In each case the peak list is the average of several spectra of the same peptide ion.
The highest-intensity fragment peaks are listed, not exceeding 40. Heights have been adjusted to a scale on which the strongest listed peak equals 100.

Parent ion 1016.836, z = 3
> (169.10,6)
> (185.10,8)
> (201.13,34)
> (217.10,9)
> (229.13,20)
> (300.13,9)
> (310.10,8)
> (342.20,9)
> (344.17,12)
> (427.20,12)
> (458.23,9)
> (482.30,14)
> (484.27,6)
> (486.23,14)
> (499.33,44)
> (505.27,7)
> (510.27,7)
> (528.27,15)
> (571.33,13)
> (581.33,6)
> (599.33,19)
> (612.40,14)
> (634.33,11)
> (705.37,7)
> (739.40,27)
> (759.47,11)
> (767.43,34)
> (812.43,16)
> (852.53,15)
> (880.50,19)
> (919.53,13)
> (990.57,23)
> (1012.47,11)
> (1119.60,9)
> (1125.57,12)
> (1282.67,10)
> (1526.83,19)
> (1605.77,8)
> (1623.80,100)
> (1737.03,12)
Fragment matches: 1623.80 y13+, 499.33 y4+, 201.13 a2+, 990.57 y8+, 229.13 b2+, 1526.83 y12+, 812.43 y13++, 528.27 b5-H2O+, 612.40 y5+, 482.30 y4-NH3+, 486.23 b10++, 919.53 y7+, 427.20 b4-H2O+, 344.17 b3+, 1737.03 y14+, 759.47 y6+, 1282.67 y10+, 1119.60 y9+, 1605.77 y13-H2O+
Candidate: DIDTTPAISGFGHLPPFYEAC(cam)FIPVQR (confidence 99%)
Elemental formula: C141H206N34O40S
Theoretical neutral mass: 3047.4851 Da
Backbone bonds with an ion: 13 of 26
Taxon: Rattus norvegicus

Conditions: Taxon: Rattus norvegicus. Fragmentation = CID. Expect fragment mass errors of up to 0.5 m/z.